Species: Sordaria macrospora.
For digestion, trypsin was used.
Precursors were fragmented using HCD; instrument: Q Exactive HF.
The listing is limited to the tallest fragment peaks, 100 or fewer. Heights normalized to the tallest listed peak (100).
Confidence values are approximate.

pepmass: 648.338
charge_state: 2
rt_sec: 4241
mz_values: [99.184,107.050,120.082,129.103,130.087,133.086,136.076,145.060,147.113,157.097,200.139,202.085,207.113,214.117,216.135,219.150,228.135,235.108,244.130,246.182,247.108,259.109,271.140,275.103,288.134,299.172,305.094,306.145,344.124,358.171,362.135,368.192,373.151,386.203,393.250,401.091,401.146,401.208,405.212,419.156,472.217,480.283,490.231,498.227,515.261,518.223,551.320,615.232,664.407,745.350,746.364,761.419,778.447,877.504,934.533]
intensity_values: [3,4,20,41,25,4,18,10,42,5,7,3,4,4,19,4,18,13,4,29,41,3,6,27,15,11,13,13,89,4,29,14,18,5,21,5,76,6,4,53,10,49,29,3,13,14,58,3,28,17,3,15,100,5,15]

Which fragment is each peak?
- 147.113: y1 +K
- 246.182: y2 +V
- 393.250: y3 +F
- 480.283: y4 +S
- 551.320: y5 +A
- 664.407: y6 +L
- 778.447: y7 +N
- 934.533: y9 +GV
- 275.103: b2 +(pyro)-QY
- 362.135: b3 +S
- 419.156: b4 +G
- 518.223: b5 +V
- 745.350: b7 +NL
- 129.103: y1-H2O
- 130.087: y1-NH3
- 761.419: y7-NH3
- 344.124: b3-H2O
- 401.146: b4-H2O
- 247.108: a2
- 490.231: a5
- 145.060: internal SG
- 157.097: internal GV
- 200.139: internal NL-CO
- 207.113: internal SF-CO
- 214.117: internal VN
- 228.135: internal NL
- 235.108: internal SF
- 244.130: internal SGV
- 271.140: internal GVN
- 288.134: internal ASF-H2O
- 299.172: internal NLA
- 306.145: internal ASF
- 358.171: internal SGVN
- 386.203: internal NLAS
- 405.212: internal ASFV
- 120.082: F immonium
- 136.076: Y immonium

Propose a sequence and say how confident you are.
(pyro)-QYSGVNLASFVK
ID confidence: 0.99
Other candidates: none in contention

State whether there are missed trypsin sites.
No.

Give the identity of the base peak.
m/z 778.447, ion y7, the last 7 residues (NLASFVK), charge 1+.

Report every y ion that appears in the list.
y1, y2, y3, y4, y5, y6, y7 and y9.